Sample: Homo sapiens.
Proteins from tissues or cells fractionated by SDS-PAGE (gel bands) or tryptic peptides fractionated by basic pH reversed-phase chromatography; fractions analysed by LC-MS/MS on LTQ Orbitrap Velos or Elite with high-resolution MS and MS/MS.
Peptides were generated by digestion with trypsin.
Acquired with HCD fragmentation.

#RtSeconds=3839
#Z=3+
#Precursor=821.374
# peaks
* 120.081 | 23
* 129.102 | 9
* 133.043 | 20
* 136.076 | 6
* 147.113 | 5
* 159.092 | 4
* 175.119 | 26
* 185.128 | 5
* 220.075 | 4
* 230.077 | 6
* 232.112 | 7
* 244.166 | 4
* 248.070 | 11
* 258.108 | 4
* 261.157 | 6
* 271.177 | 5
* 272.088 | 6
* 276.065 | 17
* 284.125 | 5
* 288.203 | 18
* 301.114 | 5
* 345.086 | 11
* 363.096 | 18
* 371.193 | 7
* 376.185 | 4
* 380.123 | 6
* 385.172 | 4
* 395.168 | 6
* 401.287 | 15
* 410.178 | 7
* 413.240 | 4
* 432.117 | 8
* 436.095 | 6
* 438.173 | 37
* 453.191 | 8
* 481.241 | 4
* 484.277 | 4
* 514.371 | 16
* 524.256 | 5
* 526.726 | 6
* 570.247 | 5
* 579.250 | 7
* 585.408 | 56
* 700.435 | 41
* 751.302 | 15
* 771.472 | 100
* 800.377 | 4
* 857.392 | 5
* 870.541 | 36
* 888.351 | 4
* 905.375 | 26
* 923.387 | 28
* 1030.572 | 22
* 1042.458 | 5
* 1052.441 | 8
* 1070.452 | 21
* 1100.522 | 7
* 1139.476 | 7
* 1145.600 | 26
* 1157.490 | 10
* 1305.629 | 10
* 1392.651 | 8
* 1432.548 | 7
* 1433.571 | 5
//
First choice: (carb)-DAAHPSEATFSC(cam)DC(cam)VADALILR
Probability: 99%
Modifications: carbamylation on the N-terminus, carbamidomethylation on C12 and carbamidomethylation on C14 | Molecular formula: C102H160N30O37S2 | Intensity explained: 86% | Measured neutral mass: 2461.100 Da | Residues the ladder does not order: D1-A2, P5-E7, A8-T9
Fragment assignments:
ion	m/z
imm. F	120.08
imm. C(cam)	133.04
y1	175.12
internal AL	185.13
internal SC(cam)-CO	220.08
b2	230.08
internal SC(cam)	248.07
internal ADA	258.11
y2-NH3	271.18
internal C(cam)D	276.07
y2	288.20
b3	301.11
internal SC(cam)D-H2O	345.09
internal SC(cam)D	363.10
internal ADAL	371.19
internal PSEA	385.17
y3	401.29
a4	410.18
internal DALI	413.24
internal C(cam)DC(cam)	436.10
b4	438.17
b9-H2O++	453.19
y4	514.37
b10-H2O++	526.73
b11-H2O++	570.25
b11++	579.25
y5	585.41
y6	700.44
b7	751.30
y7	771.47
y8	870.54
b9-H2O	905.38
b9	923.39
y9	1030.57
a10	1042.46
b10-H2O	1052.44
b10	1070.45
b11-H2O	1139.48
y10	1145.60
b11	1157.49
y11	1305.63
y12	1392.65
b13	1432.55